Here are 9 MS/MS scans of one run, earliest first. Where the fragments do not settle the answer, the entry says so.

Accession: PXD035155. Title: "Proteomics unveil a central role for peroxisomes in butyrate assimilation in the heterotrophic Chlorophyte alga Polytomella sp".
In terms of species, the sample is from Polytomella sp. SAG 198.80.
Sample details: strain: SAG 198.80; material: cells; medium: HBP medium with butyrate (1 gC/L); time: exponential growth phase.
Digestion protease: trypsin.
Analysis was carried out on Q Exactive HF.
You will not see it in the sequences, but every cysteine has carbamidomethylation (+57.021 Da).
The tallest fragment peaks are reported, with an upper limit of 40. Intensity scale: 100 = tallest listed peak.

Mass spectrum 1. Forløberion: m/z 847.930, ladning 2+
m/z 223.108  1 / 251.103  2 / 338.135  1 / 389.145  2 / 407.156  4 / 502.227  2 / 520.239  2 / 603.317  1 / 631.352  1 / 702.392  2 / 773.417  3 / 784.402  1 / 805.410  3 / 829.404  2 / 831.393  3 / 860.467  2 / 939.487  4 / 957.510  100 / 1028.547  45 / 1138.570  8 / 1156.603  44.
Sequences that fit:
- SYSSIQAPSAAATAAAAR isolated at M+1 (very high)
Fragment ions:
957.51: y11
1028.55: y12
1156.60: y13
407.16: b4-H2O
773.42: y9
860.47: y10
520.24: b5-H2O
702.39: y8
251.10: b2
631.35: y7
223.11: a2
338.14: b3

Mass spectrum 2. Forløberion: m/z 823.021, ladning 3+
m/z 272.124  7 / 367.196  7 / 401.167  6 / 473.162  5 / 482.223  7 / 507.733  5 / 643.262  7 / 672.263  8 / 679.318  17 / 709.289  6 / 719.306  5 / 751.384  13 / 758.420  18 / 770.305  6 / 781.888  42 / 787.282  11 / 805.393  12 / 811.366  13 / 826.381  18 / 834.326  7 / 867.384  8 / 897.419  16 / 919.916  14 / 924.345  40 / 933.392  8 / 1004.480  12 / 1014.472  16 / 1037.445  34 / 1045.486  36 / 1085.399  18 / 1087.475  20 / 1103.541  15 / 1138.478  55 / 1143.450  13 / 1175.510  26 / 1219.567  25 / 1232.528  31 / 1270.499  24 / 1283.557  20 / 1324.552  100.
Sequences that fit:
- GDVEVNDNEAVWTIHDCDYSK isolated at M+1 (high)
Fragment ions:
1324.55: y10
1138.48: y9
924.35: y7
1037.45: y8
787.28: y6
672.26: y5
482.22: b5-H2O
272.12: b3
401.17: b4
473.16: internal NDNE

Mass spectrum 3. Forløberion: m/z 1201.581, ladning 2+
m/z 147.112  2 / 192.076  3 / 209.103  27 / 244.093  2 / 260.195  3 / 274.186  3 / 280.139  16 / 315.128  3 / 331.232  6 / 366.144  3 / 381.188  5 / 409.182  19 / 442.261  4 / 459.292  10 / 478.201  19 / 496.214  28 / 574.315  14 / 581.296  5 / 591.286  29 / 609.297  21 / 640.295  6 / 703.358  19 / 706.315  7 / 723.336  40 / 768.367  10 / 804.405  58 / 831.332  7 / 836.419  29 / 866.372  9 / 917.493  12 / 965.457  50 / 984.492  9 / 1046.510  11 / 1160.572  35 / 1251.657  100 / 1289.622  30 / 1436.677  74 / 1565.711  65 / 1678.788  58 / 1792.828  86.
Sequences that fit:
- AHAESINLEFENEITEDQALK isolated at M+1 (very high)
Fragment ions:
1792.83: y15
1436.68: y12
1565.71: y13
804.41: y7
1678.79: y14
965.46: b9
723.34: b7
1160.57: y10
1289.62: y11
591.29: b6-H2O
836.42: b8
496.21: b5
209.10: b2
609.30: b6
409.18: b4
478.20: b5-H2O
703.36: y6
280.14: b3
574.32: y5
917.49: y8
459.29: y4
706.32: b7-NH3
331.23: y3
381.19: a4
442.26: y4-NH3
260.20: y2
315.13: internal DQA
147.11: y1
244.09: internal EN

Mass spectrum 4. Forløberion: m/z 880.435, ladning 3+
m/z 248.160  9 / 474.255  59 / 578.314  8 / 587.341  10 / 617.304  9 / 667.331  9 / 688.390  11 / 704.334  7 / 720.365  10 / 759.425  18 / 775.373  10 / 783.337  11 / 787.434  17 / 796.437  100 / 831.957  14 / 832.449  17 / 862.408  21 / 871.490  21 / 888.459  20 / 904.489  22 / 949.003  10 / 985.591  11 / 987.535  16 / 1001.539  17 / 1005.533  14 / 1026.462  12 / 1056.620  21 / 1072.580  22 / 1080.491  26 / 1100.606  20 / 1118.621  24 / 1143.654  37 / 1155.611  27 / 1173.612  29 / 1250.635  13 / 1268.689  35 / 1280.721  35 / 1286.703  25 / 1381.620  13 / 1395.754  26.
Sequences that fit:
- RANYYDKDLFTGIEANVSANFTK isolated at M+2 (low)
Fragment ions:
1250.64: y12
1026.46: b8
783.34: b6
248.16: y2
617.30: y12-NH3^2+

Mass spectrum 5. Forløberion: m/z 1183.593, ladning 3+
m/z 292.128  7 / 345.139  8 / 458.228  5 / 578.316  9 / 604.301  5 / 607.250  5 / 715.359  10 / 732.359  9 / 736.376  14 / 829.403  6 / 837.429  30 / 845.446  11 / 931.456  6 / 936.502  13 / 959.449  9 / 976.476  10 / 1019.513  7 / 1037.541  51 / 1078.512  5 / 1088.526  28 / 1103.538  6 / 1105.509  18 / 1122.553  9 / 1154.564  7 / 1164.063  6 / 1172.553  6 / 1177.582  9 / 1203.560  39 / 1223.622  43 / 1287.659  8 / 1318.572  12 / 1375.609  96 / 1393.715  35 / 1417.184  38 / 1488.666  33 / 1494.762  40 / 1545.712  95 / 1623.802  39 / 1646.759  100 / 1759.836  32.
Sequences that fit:
- TGADLKENFEVTGATFDKETGLWTVTSASGTSVK isolated at M+1 (high)
Fragment ions:
1037.54: y11
1223.62: y12
1494.76: y15
1623.80: y16
1417.18: y27^2+
1393.72: y14
837.43: y9
1105.51: b10
736.38: y8
936.50: y10
715.36: b7
976.48: b9
959.45: b9-NH3
578.32: y6
1177.58: precursor-NH3^3+
345.14: b4
1154.56: b22-NH3^2+
829.40: b8
1164.06: y23-NH3^2+
458.23: b5

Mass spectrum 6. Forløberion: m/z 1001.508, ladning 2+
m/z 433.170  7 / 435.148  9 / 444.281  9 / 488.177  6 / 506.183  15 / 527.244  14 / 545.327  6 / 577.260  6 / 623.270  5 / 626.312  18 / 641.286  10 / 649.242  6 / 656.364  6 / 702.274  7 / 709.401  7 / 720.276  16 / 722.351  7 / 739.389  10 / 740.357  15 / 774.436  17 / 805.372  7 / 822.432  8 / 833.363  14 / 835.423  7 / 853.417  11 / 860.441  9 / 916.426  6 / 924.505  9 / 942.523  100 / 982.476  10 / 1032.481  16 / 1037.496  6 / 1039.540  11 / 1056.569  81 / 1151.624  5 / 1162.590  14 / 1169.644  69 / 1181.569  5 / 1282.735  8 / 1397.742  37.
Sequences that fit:
- ASEW[+31.9898]VDIINPATQEVLGK (very low)
Fragment ions:
942.52: y9
1056.57: y10
1169.64: y11
1397.74: y13
626.31: internal PATQEV
774.44: y7
720.28: b6
506.18: b4
833.36: b7
527.24: internal PATQE
1039.54: y10-NH3
435.15: internal SEW[+31.9898]
924.51: y9-H2O
1282.74: y12
433.17: internal W[+31.9898]VD
702.27: b6-H2O
805.37: a7
545.33: y5
656.36: y6-NH3
488.18: b4-H2O
1151.62: y11-H2O

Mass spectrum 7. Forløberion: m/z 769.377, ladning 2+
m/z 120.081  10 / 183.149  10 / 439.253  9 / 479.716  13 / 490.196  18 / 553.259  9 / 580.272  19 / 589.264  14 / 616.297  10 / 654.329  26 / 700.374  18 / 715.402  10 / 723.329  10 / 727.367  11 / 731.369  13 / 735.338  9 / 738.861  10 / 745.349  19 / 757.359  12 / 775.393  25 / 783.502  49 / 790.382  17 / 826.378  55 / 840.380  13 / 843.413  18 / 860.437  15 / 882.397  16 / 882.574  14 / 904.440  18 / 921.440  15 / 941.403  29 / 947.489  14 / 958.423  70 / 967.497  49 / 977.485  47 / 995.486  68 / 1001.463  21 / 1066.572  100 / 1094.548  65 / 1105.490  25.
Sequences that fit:
- M[+15.9949]QDVVGPSAGFVEAL isolated at M+2 (moderate)
Fragment ions:
958.42: b10
941.40: b10-NH3
1105.49: b11
775.39: y8-H2O
490.20: b4
589.26: b5
947.49: y10
120.08: imm F

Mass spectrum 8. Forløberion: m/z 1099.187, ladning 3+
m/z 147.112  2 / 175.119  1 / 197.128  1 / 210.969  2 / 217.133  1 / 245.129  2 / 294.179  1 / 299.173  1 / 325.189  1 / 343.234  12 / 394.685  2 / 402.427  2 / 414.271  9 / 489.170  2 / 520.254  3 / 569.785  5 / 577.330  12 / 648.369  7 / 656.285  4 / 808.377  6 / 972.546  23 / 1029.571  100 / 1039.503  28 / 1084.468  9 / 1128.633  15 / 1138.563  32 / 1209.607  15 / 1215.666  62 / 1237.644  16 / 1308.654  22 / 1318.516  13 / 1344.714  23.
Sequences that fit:
- SAGQGMDELGSLM[+15.9949]LGNGGMQESVGPNLAYAPVK isolated at M+1 (very low)
- SAGQGM[+15.9949]DELGSLMLGNGGMQESVGPNLAYAPVK isolated at M+1 (very low)
- SAGQGMDELGSLMLGNGGM[+15.9949]QESVGPNLAYAPVK isolated at M+1 (very low)
- SAGQGM[+15.9949]DELGSLMLGN[+0.9840]GGMQESVGPNLAYAPVK (very low)
Fragment ions for the first candidate:
1029.57: y10
1215.67: y12
1344.71: y13
972.55: y9
1128.63: y11
577.33: y5
343.23: y3
414.27: y4
648.37: y6
147.11: y1
325.19: internal PNL
197.13: internal PV

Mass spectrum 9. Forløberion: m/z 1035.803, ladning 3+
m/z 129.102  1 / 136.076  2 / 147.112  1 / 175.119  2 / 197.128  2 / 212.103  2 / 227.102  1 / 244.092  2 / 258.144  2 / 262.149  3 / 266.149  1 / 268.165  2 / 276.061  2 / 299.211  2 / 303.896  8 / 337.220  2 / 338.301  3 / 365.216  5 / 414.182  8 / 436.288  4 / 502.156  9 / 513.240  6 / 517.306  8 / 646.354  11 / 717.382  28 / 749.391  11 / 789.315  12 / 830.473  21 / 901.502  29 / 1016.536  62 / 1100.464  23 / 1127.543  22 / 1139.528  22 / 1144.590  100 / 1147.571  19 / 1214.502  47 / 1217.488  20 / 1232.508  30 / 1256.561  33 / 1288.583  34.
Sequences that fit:
- EFHVM[+15.9949]ELESNPECDNIQDALAELTGAR isolated at M+1 (high)
Fragment ions:
1144.59: y11
1016.54: y10
1214.50: b10-H2O
1232.51: b10
901.50: y9
717.38: y7
1100.46: b9-H2O
1127.54: y11-NH3
830.47: y8
789.32: b6
646.35: y6
502.16: internal PECD
414.18: b3
517.31: y5
513.24: b4
244.09: internal QD
276.06: internal CD
212.10: internal NP
175.12: y1
227.10: internal PE